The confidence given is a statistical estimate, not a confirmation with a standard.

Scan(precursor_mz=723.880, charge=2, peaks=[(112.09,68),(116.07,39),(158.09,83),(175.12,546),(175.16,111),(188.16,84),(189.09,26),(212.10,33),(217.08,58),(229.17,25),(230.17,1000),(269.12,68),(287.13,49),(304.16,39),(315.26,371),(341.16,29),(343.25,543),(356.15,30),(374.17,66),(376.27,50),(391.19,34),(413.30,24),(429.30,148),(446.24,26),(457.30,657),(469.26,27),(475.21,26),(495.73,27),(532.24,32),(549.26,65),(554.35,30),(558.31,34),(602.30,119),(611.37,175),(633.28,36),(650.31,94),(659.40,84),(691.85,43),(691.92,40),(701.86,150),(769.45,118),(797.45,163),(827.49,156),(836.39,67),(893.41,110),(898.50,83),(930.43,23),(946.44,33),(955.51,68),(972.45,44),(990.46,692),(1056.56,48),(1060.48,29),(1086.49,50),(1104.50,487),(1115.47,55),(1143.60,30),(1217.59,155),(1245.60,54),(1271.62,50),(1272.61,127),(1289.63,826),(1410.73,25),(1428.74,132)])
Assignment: [TMT6plex]-LNPGWTGTSER
Match confidence: 99%
Calculated monoisotopic mass: 1445.7466 Da; Protein match: Uncharacterized protein (NEMVEDRAFT_v1g239814, A7RPN4); Protein positions: 289-299; Neutral mass: 1445.745 Da; Order taken from the database: none
Fragment annotation: 230.17 whole tag; 990.46 y9; 457.30 b2; 175.12 y1; 343.25 b1; 1104.50 y10; 315.26 a1; 611.37 b4; 797.45 b5; 429.30 a2; 769.45 a5; 893.41 y8; 650.31 y6; 898.50 b6; 158.09 y1-NH3; 955.51 b7; 269.12 internal NPG; 112.09 imm R-NH3; 836.39 y7; 374.17 y3-NH3; 549.26 y5; 217.08 internal SE; 1086.49 y10-H2O; 287.13 y2-NH3; 1056.56 b8; 972.45 y9-H2O; 304.16 y2; 633.28 y6-NH3; 391.19 y3; 212.10 internal NP; 532.24 y5-NH3; 554.35 b3; 1143.60 b9; 341.16 internal PGW; 495.73 y9++; 189.09 internal TS; 475.21 y4-NH3

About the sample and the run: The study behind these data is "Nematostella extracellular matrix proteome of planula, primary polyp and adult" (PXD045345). Origin (species): Nematostella vectensis. Sample details: material: decellularized mesoglea (extracellular matrix). Digested with trypsin. Source instrument: Q Exactive.